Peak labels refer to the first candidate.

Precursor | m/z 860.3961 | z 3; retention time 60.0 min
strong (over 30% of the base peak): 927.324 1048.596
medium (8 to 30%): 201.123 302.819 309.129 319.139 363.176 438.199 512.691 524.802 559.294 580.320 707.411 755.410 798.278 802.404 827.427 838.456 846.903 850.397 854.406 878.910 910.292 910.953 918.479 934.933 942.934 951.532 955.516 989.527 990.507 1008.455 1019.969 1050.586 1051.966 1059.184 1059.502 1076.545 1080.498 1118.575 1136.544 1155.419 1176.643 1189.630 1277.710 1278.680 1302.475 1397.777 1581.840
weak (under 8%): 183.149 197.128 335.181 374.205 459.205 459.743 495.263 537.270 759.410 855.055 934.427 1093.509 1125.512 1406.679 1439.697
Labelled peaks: 707.411 is y5; 838.456 is y6; 951.532 is y7; 1048.596 is y8; 524.802 is y8++; 1176.643 is y9; 1277.710 is y10; 309.129 is b3; 798.278 is b7; 927.324 is b8; 512.691 is b9++; 1155.419 is b10; 1302.475 is b11; 580.320 is y9-NH3++; 910.292 is b8-NH3; 854.406 is parent-H2O+++
Possible sequences:
1. NGHNEMDEPMFTQPLMYKQIR	confident, 99%
Mods: none; Theoretical neutral mass: 2578.1767 Da; Precursor mass error: -4.0 ppm; Bond coverage: 11 of 20; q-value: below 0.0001; Protein: 2-oxoglutarate dehydrogenase complex component E1 (Ogdh, Q60597); Protein's organism: Mus musculus; Observed mass: 2578.166 Da; Residues the ladder does not order: N1-H3, N4-D7, Y17-R21
Likely also present: TVPGAHPVPVYAFSMQGPTYREEASQTVGSM[Oxidation]K (4+), giving 201.123 is b2; 438.199 is y4; 537.270 is y5; 759.410 is b8; 1189.630 is b12

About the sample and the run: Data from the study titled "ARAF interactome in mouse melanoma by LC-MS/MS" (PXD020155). Species: Mus musculus. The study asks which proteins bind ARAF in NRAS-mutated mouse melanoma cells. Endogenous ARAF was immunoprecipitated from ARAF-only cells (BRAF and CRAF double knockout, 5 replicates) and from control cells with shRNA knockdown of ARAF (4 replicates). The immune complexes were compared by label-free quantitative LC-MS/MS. Sample conditions: strain: NRAS-mutated mouse melanoma cells; material: cultured melanoma cells; medium: HAM F-12 with 10% fetal bovine serum; extract: anti-ARAF immunoprecipitation, on-bead tryptic digest. Enzyme used for proteolysis: trypsin. Note that the data were acquired on Q Exactive HF-X with HCD fragmentation.